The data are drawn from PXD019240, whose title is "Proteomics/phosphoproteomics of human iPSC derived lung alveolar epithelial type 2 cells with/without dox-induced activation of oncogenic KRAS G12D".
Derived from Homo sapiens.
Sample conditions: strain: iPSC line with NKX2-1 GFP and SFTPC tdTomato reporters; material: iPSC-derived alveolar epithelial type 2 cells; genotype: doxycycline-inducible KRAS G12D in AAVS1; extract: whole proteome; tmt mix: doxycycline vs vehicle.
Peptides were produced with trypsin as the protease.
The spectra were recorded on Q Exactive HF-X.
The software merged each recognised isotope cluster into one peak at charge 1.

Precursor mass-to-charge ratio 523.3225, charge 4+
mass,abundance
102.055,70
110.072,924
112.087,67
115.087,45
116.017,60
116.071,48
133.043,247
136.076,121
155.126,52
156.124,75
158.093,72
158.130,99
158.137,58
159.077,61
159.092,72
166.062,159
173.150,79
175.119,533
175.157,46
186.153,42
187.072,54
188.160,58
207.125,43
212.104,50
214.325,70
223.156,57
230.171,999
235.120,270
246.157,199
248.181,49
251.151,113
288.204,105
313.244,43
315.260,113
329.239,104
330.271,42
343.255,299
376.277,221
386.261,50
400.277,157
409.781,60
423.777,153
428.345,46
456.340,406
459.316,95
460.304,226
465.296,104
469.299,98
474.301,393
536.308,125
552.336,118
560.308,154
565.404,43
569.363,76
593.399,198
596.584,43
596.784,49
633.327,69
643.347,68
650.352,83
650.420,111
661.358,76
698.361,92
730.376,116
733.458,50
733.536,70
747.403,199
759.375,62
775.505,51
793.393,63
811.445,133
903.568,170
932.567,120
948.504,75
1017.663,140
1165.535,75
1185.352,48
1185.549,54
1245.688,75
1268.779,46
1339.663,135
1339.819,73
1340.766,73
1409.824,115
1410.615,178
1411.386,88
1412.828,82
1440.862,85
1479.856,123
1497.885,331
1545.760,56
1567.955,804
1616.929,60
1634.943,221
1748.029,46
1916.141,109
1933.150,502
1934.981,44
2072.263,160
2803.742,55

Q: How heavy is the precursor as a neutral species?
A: 2089.261 Da, obtained as 4 × (m/z − 1.00728).

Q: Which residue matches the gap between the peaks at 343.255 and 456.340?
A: A gap of 113.085 fits leucine or isoleucine (L/I), residue mass 113.084.

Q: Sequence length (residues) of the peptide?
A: Peptide length = 12 residues.

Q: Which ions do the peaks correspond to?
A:
ion	m/z
y1	175.12
y6	1268.78
y7	1339.82
y8	1440.86
y9	1497.89
y10	1634.94
y11	1748.03
b1	343.26
b2	456.34
b3	593.40
b4	650.42
y1-NH3	158.09
y10-H2O	1616.93
b5-H2O	733.46
b9-NH3	1412.83
a1	315.26
a2	428.35
a3	565.40
Imm-E	102.06
Imm-H	110.07
Imm-R-NH3	112.09
Imm-Y	136.08
whole tag	230.17

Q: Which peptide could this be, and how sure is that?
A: [+229.1629]-IIHGTASYK[+229.1629]K[+229.1629]ER [99%]

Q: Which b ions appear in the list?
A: b1, b2, b3 and b4.

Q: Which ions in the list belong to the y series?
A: y1, y6, y7, y8, y9, y10 and y11.

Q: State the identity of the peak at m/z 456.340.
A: The peak at m/z 456.340 is assigned to b2, which represents the first 2 residues (II), charge 1+.